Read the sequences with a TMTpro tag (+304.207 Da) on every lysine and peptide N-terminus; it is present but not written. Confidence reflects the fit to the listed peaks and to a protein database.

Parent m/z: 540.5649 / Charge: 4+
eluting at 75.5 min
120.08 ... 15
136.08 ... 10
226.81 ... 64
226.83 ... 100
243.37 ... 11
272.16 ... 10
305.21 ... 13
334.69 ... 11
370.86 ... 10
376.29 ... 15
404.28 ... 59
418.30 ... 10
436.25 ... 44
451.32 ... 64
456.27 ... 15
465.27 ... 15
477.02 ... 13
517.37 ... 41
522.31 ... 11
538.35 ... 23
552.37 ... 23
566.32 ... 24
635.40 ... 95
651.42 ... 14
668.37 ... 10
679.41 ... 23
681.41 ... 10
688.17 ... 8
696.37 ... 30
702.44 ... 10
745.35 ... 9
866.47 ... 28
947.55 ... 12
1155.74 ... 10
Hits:
  VIQGTSGLFVAM[+15.9949]PSK (high)
Formula: C85[13C]14H165N19[15N]4O27S
Calculated monoisotopic mass: 2158.2317 Da
Cleavages seen: 7 of 14
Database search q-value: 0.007
From protein: Putative septation protein SpoVG (spoVG, Q6MJH6)
Observed mass: 2158.230 Da
Order not fixed by the main ion series: Q3-G4, T5-G7, L8-M12
Labelled peaks:
120.08 ... 15 = imm(F)
136.08 ... 10 = unassigned
226.81 ... 64 = unassigned
226.83 ... 100 = unassigned
243.37 ... 11 = unassigned
272.16 ... 10 = unassigned
305.21 ... 13 = whole tag
334.69 ... 11 = unassigned
370.86 ... 10 = unassigned
376.29 ... 15 = a1
404.28 ... 59 = b1
418.30 ... 10 = unassigned
436.25 ... 44 = unassigned
451.32 ... 64 = y1
456.27 ... 15 = unassigned
465.27 ... 15 = unassigned
477.02 ... 13 = unassigned
517.37 ... 41 = b2
522.31 ... 11 = unassigned
538.35 ... 23 = y2
552.37 ... 23 = unassigned
566.32 ... 24 = unassigned
635.40 ... 95 = y3
651.42 ... 14 = unassigned
668.37 ... 10 = unassigned
679.41 ... 23 = unassigned
681.41 ... 10 = unassigned
688.17 ... 8 = unassigned
696.37 ... 30 = unassigned
702.44 ... 10 = b4
745.35 ... 9 = unassigned
866.47 ... 28 = unassigned
947.55 ... 12 = b7
1155.74 ... 10 = unassigned

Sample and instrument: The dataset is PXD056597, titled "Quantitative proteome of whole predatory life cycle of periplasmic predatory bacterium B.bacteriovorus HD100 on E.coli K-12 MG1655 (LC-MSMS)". Organism: Bdellovibrio bacteriovorus HD100. Recorded for this sample: strain: HD100 and K-12 MG1655; material: cell pellet; genotype: wild type; medium: Ca/HEPES buffer. The digestion used trypsin. Instrument: Orbitrap Fusion Lumos.